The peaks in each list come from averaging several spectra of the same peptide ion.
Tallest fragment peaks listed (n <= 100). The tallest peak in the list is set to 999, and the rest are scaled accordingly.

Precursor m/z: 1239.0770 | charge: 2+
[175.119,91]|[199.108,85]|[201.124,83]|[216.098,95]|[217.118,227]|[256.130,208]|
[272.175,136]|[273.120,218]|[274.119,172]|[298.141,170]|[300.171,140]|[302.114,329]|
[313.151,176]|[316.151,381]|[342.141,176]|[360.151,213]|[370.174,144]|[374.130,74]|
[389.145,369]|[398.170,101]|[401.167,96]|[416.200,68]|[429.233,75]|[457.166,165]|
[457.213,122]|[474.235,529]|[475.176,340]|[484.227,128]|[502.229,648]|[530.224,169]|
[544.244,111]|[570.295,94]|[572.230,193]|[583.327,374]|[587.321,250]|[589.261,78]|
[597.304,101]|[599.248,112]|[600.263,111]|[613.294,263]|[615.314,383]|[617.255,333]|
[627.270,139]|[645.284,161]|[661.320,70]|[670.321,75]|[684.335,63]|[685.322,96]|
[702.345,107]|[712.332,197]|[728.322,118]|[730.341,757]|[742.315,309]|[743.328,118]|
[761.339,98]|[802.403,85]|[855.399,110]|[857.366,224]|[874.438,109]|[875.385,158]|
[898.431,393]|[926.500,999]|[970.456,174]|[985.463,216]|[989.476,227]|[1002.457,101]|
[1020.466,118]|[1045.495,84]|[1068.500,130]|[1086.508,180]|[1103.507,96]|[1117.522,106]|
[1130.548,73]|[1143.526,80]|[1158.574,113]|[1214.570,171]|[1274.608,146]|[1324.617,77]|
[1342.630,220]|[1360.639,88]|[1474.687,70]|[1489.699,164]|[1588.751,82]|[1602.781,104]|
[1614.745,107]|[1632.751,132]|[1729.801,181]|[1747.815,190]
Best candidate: LSDWLDPASTGAQFIDGLDSGGGTP
Certainty: near certain
PTMs: none | Elemental formula: C108H161N27O40 | Calculated mass: 2476.1394 Da | Order not shown by the fragments: L1-S2, P7-A8, D16-G23, T24-P25
Annotated peaks: 199.108 = y2-18, 201.124 = b2, 216.098 = int(GGT), 217.118 = y2, 256.130 = y3-18, 272.175 = int(WL-28), 273.120 = int(GGGT), 274.119 = int(DW-28), 298.141 = b3-18, 300.171 = int(WL), 302.114 = int(DW), 313.151 = y4-18, 316.151 = b3, 370.174 = y5-18, 389.145 = int(SDW), 401.167 = int(DGLD), 474.235 = a4, 502.229 = b4, 530.224 = int(DWLD), 572.230 = y7-18, 587.321 = a5, 597.304 = b5-18, 615.314 = b5, 685.322 = y8-18, 702.345 = a6, 712.332 = b6-18, 730.341 = b6, 857.366 = y10-18, 898.431 = b8, 970.456 = y11-18, 985.463 = b9, 1068.500 = b10-18, 1086.508 = b10, 1117.522 = y12-18, 1143.526 = b11, 1214.570 = b12, 1324.617 = b13-18, 1342.630 = b13, 1474.687 = y16-18, 1489.699 = b14, 1602.781 = b15, 1632.751 = y18-18, 1729.801 = y19-18, 1747.815 = y19

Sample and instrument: Material from Escherichia coli was analysed. Fragmentation method: HCD.